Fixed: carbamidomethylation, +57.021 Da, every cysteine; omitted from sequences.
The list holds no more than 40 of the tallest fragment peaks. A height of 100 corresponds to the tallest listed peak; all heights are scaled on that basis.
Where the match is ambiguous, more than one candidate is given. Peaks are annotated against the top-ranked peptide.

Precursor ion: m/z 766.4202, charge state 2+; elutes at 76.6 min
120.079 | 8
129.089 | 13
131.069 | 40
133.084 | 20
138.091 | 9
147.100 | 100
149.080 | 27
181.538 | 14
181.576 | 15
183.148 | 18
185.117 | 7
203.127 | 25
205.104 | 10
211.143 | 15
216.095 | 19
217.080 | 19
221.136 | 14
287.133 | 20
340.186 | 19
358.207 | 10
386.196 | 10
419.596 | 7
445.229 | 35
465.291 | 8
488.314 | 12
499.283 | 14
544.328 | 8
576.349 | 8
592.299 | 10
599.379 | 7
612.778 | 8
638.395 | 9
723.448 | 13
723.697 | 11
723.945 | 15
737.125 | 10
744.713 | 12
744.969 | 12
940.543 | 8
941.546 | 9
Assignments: 120.079 F immonium, 216.095 b2, 217.080 y2-H2O, 287.133 b3, 340.186 int PLE, 358.207 a4, 386.196 b4, 445.229 y4, 499.283 b5, 592.299 y5, 940.543 b9, 941.546 b9 iso1
Putative peptide: SQAVILSQLFPLES
Match confidence: fairly high, 90%
Molecular formula: C70H114N16O22
Bonds covered: 6 of 13
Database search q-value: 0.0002
Protein: Opiorphin prepropeptide (OPRPN, Q99935)
Position in protein: 79-92
Taxon: Homo sapiens
Residues whose order the peaks leave open: S1-Q2, L6-L9, P11-S14

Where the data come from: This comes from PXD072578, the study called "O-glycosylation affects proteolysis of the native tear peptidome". Derived from Homo sapiens. Sample conditions: material: tear fluid; extract: endogenous peptides (10 kDa filtrate). Enzyme: none (no digestion step). The instrument was Orbitrap Eclipse, and the fragmentation method was HCD.